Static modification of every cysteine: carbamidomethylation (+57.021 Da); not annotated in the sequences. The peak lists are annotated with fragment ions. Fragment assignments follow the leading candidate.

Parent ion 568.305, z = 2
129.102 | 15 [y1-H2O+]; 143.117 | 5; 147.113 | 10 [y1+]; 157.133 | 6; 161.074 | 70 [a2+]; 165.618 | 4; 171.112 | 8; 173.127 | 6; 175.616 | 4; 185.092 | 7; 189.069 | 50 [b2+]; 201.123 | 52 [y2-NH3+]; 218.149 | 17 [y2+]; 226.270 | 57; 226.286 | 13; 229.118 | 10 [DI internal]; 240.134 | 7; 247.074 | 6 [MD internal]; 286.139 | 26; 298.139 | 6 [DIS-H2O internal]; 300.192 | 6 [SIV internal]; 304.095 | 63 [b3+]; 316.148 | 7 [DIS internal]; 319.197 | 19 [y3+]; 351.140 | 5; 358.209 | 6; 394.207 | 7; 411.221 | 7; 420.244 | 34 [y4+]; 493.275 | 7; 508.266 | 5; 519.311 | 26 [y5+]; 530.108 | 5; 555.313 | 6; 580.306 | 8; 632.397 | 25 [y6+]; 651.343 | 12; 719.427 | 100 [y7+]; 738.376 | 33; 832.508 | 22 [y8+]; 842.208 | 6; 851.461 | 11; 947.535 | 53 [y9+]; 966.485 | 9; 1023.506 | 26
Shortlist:
#1 GMDISIVTTAK | high, 99%
Modifications: none; Theoretical neutral mass: 1134.5955 Da; Backbone bonds with an ion: 9 of 10; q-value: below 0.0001; Species: Chlamydomonas reinhardtii; Precursor neutral mass: 1134.595 Da

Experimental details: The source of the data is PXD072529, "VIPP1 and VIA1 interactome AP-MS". Species in the dataset: Synechocystis sp. PCC 6803 and Chlamydomonas reinhardtii. Sample conditions: extract: co-immunoprecipitation eluate, in-gel trypsin digest. Protease for the digest: trypsin. Ion dissociation was performed by HCD.